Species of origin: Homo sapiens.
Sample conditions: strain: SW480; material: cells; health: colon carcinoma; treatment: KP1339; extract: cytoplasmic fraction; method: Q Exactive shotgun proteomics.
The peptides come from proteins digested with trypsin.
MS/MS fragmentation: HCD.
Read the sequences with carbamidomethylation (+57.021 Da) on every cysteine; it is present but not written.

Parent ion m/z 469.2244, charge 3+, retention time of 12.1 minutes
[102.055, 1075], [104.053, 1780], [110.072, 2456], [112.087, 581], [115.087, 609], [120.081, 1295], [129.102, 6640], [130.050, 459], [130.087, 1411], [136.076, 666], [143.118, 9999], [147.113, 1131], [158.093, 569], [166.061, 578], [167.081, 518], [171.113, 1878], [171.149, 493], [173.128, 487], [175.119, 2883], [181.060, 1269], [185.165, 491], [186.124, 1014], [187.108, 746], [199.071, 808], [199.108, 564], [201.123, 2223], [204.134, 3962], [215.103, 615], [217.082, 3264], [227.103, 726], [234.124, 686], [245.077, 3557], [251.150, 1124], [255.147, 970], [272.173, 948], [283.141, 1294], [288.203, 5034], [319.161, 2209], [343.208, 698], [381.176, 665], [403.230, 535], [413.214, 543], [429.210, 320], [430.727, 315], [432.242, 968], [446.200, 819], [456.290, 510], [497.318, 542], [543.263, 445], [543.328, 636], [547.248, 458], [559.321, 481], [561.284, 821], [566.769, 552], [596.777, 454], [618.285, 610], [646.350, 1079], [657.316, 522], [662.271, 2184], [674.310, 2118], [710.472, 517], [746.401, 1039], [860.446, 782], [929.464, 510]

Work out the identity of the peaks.
y1+	147.113
y2+	204.134
y3+	319.161
y4+	432.242
y5+	561.284
y7+	746.401
y8+	860.446
y8++	430.727
y11++	618.285
b2+	171.113
y1-H2O+	129.102
y1-NH3+	130.087
y2-H2O+	186.124
y2-NH3+	187.108
a2+	143.118
internal NGKE	429.210
Imm-E	102.055
Imm-M	104.053

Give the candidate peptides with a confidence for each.
AVDEMNGKELN(deam)GK
Confidence in the match: firm, 99%

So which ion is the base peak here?
m/z 143.118 is due to a2+, that is, the first 2 residues (AV), charge 1+, minus CO.

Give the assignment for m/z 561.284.
The peak at m/z 561.284 belongs to y5+, i.e. the last 5 residues (ELNGK), charge 1+.